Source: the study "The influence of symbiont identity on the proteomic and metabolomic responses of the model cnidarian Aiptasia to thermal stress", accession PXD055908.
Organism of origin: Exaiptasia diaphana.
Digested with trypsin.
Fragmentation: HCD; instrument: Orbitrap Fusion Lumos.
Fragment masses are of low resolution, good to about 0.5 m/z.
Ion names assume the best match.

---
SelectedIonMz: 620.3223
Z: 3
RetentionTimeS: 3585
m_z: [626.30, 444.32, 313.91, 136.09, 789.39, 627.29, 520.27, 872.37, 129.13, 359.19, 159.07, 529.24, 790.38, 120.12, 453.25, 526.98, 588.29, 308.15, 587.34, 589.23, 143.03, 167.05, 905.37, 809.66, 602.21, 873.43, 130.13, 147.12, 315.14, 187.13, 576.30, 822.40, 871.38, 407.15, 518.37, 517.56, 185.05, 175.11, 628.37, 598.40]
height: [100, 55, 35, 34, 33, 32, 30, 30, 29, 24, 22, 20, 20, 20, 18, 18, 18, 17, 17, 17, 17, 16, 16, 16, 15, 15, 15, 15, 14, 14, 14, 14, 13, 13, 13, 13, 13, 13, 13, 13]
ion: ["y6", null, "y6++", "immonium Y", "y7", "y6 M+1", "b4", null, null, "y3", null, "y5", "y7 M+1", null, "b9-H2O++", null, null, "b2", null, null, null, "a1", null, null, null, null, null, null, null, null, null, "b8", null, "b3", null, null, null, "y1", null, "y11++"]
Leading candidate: H[Carbamidomethyl]IVLSGGTTM[Oxidation]YPGLPSR [50%] or [Carbamidomethyl]-HIVLSGGTTM[Oxidation]YPGLPSR [20%]
Neutral mass: 1857.945 Da